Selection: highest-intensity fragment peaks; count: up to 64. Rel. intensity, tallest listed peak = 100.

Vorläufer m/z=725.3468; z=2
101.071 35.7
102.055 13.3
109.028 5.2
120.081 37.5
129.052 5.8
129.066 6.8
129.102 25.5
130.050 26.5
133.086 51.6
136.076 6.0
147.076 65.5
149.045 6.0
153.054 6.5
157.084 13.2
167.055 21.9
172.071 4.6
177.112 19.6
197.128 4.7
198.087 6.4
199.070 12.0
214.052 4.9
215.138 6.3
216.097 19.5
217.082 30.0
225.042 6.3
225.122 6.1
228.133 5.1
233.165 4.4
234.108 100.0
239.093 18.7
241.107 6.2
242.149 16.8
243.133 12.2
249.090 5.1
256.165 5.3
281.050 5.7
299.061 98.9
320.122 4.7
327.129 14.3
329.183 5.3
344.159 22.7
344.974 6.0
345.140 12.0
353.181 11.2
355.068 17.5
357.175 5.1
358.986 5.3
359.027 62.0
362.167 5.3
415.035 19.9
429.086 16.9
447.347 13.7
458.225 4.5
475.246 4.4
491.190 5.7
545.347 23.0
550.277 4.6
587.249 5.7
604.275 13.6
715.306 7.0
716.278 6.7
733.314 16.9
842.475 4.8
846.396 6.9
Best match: TM[Oxidation]QNLEIELQSQ
Certainty: 0.99
Modified residues: oxidation on M2 | Chemical formula: C59H100N16O24S | Explained intensity: 40% | Backbone bonds with an ion: 9 of 11 | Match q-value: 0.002 | Organism: Homo sapiens | Specificity: one end was not made by the enzyme | Order not shown by the fragments: T1-M2, Q3-N4
Explained peaks: 101.071 -> imm Q | 102.055 -> imm E | 129.066 -> y1-18 | 130.050 -> y1-17 | 147.076 -> y1 | 216.097 -> y2-18 | 217.082 -> y2-17 | 234.108 -> y2 | 249.090 -> b2 | 329.183 -> LQS internal | 344.159 -> y3-18 | 345.140 -> y3-17 | 357.175 -> NLE internal | 362.167 -> y3 | 458.225 -> y4-17 | 475.246 -> y4 | 491.190 -> b4 | 587.249 -> b5-17 | 604.275 -> b5 | 715.306 -> b6-18 | 733.314 -> b6 | 846.396 -> b7

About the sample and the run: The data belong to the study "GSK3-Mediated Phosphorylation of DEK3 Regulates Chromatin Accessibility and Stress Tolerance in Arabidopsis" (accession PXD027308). The origin of the sample is Arabidopsis thaliana. Conditions of this sample: material: seedling nuclei; time: 10 days old; genotype: DEK3 T313D-GFP (phospho-mimic); treatment: GFP immunoprecipitation; extract: anti-GFP pull-down of cross-linked nuclear extract. The peptides result from digestion with trypsin. Fragmentation was carried out by HCD, with Q Exactive as the instrument.